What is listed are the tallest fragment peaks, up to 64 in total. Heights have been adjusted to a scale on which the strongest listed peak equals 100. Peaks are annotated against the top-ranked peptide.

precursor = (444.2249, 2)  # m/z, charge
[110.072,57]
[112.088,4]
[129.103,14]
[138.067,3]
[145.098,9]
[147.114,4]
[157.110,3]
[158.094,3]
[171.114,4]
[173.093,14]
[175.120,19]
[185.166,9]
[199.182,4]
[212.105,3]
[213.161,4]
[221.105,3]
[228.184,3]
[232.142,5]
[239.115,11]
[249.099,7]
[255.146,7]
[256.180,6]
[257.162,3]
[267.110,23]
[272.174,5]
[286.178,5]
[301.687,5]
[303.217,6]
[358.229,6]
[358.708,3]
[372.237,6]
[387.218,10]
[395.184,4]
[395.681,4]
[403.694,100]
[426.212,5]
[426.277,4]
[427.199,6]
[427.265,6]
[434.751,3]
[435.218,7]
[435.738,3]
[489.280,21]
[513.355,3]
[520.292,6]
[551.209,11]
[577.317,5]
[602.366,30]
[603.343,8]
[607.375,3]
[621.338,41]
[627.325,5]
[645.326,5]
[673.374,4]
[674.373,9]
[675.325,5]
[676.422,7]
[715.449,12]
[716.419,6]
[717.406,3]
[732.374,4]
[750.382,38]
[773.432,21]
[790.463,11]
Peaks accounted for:
* 110.072 = H immonium
* 112.088 = R-NH3 immonium
* 157.110 = y1-H2O
* 158.094 = y1-NH3
* 175.120 = y1
* 239.115 = a2
* 249.099 = b2-H2O
* 255.146 = y2-NH3
* 267.110 = b2
* 272.174 = y2
* 435.218 = p-H2O 2+
* 520.292 = y4
* 621.338 = y5
* 732.374 = y6-H2O
* 750.382 = y6
Interpretation: HETFTPR
Reliability: secure, 99%
Intensity explained: 35%
Bond coverage: 5 of 6
Measured neutral mass: 886.435 Da
Order not shown by the fragments: F4-T5

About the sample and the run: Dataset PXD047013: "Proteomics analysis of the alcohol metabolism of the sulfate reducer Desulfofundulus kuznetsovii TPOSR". Biological source: Desulfofundulus sp. TPOSR. The study asks which enzymes a newly isolated thermophilic sulfate reducer uses to oxidise methanol, since its methyl transferase operon is incomplete. Cells were grown with sulfate and methanol, ethanol or lactate as electron donor, in medium with or without cobalt and vitamin B12, and whole-cell proteomes were compared by label-free quantification. Sample details: strain: TPOSR (DSM 110707); genome: GCF_011393055.1; material: cells; treatment: methanol (20 mM) as electron donor; time: mid-exponential phase. The digest was prepared with trypsin. For these measurements the instrument was Orbitrap Exploris 480 and fragmentation was done by HCD.